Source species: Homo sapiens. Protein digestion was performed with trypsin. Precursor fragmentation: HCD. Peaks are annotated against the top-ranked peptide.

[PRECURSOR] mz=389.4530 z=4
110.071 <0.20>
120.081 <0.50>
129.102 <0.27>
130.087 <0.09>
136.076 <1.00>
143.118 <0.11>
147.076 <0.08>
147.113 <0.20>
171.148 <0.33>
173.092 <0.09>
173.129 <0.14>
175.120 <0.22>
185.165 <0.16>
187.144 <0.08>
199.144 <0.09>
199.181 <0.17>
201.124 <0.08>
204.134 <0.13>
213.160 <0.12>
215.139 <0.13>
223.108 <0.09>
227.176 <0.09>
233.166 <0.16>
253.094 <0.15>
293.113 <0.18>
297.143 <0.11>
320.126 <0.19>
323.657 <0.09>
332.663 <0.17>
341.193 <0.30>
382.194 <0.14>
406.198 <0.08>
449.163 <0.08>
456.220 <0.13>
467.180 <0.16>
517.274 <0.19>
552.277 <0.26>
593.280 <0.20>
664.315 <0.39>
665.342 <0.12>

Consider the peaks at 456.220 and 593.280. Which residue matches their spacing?
The match is histidine (H): gap 137.060, residue mass 137.059.

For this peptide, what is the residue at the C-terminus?
Lysine [K].

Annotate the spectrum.
immonium H (110.071) | y1-H2O (129.102) | y1-NH3 (130.087) | immonium Y (136.076) | a2 (147.076) | y1 (147.113) | internal VV-CO (171.148) | internal IV-CO (185.165) | internal VV (199.144) | internal LI-CO (199.181) | y2 (204.134) | internal IV (213.160) | internal LI (227.176) | internal HD (253.094) | internal YE (293.113) | y5 2+ (297.143) | b3-H2O (320.126) | y6-H2O 2+ (323.657) | y6 2+ (332.663) | y3 (341.193) | y7 2+ (382.194) | internal YEL (406.198) | b4-H2O (449.163) | y4 (456.220) | b4 (467.180) | y5 (593.280) | y6 (664.315)

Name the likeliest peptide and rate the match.
SSYELIVVAHDHGK, probability 99%

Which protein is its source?
Protocadherin-19 (PCDH19, Q8TAB3), residues 636 to 649.

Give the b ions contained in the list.
b4.

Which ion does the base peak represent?
Ion: immonium Y. m/z: 136.076. Corresponds to the immonium ion of tyrosine.